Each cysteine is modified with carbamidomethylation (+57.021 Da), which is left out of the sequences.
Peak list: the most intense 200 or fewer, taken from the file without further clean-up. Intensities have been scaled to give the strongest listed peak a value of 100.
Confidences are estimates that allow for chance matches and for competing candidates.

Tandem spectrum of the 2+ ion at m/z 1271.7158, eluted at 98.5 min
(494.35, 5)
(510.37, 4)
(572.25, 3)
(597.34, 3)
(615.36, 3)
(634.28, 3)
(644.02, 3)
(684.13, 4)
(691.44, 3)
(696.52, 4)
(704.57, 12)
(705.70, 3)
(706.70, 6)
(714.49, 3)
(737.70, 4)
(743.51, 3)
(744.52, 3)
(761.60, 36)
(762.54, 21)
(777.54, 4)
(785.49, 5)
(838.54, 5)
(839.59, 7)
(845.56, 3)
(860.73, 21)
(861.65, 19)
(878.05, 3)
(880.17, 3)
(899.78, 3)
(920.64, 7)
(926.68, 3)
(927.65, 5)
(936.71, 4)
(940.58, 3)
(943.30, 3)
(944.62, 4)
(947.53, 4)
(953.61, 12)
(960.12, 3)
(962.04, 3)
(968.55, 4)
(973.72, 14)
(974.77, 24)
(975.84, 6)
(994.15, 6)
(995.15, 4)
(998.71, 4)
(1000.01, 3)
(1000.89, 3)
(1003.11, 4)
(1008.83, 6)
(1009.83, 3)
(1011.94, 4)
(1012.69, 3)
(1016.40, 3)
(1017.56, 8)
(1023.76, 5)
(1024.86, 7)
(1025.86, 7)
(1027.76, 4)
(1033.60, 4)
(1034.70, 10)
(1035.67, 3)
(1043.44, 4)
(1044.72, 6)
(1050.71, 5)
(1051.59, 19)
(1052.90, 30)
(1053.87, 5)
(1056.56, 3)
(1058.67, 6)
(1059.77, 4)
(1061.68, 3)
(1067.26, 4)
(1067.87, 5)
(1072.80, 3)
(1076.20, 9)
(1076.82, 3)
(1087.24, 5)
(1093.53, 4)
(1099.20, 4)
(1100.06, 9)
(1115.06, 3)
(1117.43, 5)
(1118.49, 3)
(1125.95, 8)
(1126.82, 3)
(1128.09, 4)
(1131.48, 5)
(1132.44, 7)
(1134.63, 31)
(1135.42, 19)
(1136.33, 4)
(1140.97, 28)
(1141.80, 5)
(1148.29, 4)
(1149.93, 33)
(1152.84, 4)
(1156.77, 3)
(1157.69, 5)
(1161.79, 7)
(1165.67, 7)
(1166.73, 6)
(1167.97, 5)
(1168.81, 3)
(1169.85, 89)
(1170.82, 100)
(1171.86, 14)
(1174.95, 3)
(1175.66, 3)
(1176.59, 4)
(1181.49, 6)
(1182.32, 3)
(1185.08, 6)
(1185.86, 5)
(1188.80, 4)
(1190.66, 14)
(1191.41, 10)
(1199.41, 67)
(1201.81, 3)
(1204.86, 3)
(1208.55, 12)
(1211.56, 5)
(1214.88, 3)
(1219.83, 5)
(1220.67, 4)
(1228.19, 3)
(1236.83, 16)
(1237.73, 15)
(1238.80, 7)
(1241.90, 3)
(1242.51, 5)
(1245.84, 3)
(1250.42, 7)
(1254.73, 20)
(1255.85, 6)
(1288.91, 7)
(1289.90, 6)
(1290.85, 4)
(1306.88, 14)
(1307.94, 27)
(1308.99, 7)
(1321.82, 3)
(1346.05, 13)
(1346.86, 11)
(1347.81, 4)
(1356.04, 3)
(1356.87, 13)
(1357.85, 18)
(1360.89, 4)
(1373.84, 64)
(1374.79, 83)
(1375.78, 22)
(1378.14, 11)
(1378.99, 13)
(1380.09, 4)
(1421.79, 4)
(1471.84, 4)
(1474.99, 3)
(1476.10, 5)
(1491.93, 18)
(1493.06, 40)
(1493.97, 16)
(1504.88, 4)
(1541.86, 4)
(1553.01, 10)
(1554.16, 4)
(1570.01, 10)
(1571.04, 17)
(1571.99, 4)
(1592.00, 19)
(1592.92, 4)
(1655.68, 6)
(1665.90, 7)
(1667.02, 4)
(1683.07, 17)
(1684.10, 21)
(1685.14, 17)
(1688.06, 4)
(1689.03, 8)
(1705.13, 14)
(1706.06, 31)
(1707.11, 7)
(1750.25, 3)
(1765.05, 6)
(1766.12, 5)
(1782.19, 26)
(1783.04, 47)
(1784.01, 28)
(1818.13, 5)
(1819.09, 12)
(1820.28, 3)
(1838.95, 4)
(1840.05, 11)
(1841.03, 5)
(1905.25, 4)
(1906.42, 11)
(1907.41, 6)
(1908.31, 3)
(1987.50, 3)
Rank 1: FKYAQSLNVNAHPVIVGPITFVK
Reliability: 0.99
Modifications: none
Chemical formula: C121H188N30O30
Precursor mass error: +2.5 ppm
Share of listed intensity explained: 31%
Bonds covered: 16 of 22
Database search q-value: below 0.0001
Precursor neutral mass: 2541.417 Da
Fragment assignments: y4 = 494.35, b4 = 510.37, y6 = 704.57, y6 iso1 = 705.70, y7 = 761.60, y7 iso1 = 762.54, b7 = 838.54, y8 = 860.73, y9 = 973.72, y19(2+) = 1017.56, a9 = 1023.76, b9-18 = 1033.60, b9-17 = 1034.70, b9-17 iso1 = 1035.67, b9 = 1051.59, y20(2+) = 1052.90, y10 = 1072.80, y21(2+) = 1134.63, b10 = 1165.67, y11 = 1169.85, b11-17 = 1219.83, b11-17 iso1 = 1220.67, b11 = 1236.83, b11 iso1 = 1237.73, y12-18 = 1288.91, y12 = 1306.88, b12-17 = 1356.87, b12 = 1373.84, y13 = 1378.14, y14 = 1491.93, b14-17 = 1553.01, b14-17 iso1 = 1554.16, b14 = 1570.01, b15 = 1683.07, b15 iso1 = 1684.10, y16 = 1705.13, b16-17 = 1765.05, b16-17 iso1 = 1766.12, b16 = 1782.19, y17 = 1818.13, y18 = 1905.25

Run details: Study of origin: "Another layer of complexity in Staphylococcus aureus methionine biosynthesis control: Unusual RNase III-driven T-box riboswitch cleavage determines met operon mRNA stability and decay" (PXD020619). The material is from Staphylococcus aureus subsp. aureus str. Newman. Protein digestion was performed with trypsin. Fragmentation was carried out by CID. Fragments were measured at unit resolution, so match them within 0.5 m/z.